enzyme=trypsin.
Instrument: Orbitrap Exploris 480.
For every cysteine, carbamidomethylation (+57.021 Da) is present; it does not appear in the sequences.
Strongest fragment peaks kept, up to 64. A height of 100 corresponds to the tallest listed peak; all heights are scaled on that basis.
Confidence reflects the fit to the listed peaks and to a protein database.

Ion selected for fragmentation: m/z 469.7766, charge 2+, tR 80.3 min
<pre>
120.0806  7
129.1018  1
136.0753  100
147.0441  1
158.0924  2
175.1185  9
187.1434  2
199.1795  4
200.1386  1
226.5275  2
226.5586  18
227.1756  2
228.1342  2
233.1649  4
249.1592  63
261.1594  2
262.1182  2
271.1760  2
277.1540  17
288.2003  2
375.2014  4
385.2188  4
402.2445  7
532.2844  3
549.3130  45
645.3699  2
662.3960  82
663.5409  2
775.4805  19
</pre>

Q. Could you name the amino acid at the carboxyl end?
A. R = arginine.

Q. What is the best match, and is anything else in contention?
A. YLIFNLR (99%)

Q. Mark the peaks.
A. 136.0753: imm. Y, 662.3960: y5, 249.1592: a2, 549.3130: y4, 775.4805: y6, 277.1540: b2, 175.1185: y1, 120.0806: imm. F, 402.2445: y3, 199.1795: int LI-CO, 375.2014: int IFN, 233.1649: int IF-CO, 385.2188: y3-NH3, 532.2844: y4-NH3, 271.1760: y2-NH3, 227.1756: int LI, 645.3699: y5-NH3, 261.1594: int IF, 262.1182: int FN, 288.2003: y2, 228.1342: int NL, 158.0924: y1-NH3, 200.1386: int NL-CO